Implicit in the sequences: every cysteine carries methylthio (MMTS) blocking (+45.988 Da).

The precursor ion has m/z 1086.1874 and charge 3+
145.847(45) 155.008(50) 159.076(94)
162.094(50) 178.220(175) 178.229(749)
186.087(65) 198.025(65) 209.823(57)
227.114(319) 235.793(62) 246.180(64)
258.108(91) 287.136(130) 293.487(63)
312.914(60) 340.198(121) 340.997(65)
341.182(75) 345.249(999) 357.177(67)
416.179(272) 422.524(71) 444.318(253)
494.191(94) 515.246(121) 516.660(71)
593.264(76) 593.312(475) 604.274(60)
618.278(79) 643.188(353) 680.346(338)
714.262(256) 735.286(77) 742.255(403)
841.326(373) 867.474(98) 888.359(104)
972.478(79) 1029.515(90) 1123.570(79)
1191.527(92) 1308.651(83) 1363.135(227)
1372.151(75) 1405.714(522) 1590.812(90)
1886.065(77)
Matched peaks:
227.114 → y2
340.198 → y3
867.474 → y8
1123.570 → y10
1308.651 → y12
1405.714 → y13
1590.812 → y15
972.478 → y18++
159.076 → b2
287.136 → b3
416.179 → b4
515.246 → b5
1363.135 → y25-NH3++
357.177 → int. QEV
First choice: TGQEVQEEAVEIHSEGQPGQQQSQLAQLHA, 0.90
Mods: none; Elemental formula: C135H214N42O52; Calculated monoisotopic mass: 3255.5392 Da; Intensity explained: 27%; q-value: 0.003; Protein: Nuclear mitotic apparatus protein 1 (Numa1, E9Q7G0); Position in protein: 837-866; Cleavage: one end was not made by the enzyme

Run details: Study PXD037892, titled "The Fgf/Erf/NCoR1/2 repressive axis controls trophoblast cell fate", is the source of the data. The sample under study is from Mus musculus. Recorded for this sample: strain: TSGFP trophoblast stem cell line; material: trophoblast stem cells; genotype: Tbl1x-3xFlag overexpression; treatment: PD0325901; dose: 3 µM; extract: anti-FLAG co-immunoprecipitation of nuclear extract, on-bead digest; method: Orbitrap Fusion Lumos. Proteolysis: trypsin. MS/MS fragmentation: HCD.